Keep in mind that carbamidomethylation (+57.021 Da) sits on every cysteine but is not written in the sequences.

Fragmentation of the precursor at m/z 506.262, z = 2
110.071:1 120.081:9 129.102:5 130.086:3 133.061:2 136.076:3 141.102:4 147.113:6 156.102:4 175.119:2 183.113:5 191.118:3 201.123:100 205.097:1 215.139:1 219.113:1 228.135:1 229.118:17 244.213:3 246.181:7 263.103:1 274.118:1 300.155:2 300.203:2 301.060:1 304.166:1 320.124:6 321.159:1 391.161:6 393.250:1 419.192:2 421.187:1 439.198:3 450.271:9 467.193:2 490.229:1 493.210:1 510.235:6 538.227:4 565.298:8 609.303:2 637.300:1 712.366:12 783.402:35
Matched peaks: {"y1": 147.113, "y2": 246.181, "y3": 393.250, "y4": 450.271, "y5": 565.298, "y6": 712.366, "y7": 783.402, "b2": 229.118, "b3": 300.155, "y1-H2O": 129.102, "y1-NH3": 130.086, "a2": 201.123, "int(AF-CO)": 191.118, "int(GF)": 205.097, "int(AF)": 219.113, "int(FD)": 263.103, "int(GFV)": 304.166, "int(FDG)": 320.124, "int(AFDG)": 391.161, "int(DGFV)": 419.192, "int(FDGF)": 467.193, "immonium F": 120.081}
Best match: DIAFDGFVK, probability 99%
Mods: none
Elemental formula: C48H70N10O14
Calculated mass: 1010.5073 Da
Backbone bonds with an ion: 7 of 8
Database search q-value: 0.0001
Protein's organism: Entamoeba histolytica
Measured neutral mass: 1010.509 Da

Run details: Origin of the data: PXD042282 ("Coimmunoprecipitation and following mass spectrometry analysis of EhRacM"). Organism: Entamoeba histolytica HM-1:IMSS. Experimental condition: strain: HM-1:IMSS; material: trophozoites; genotype: HA-EhRacM overexpression; treatment: DSP crosslinking; medium: BIS medium; extract: anti-HA co-immunoprecipitation eluate. Digestion protease: trypsin. Instrument | Orbitrap Fusion Lumos.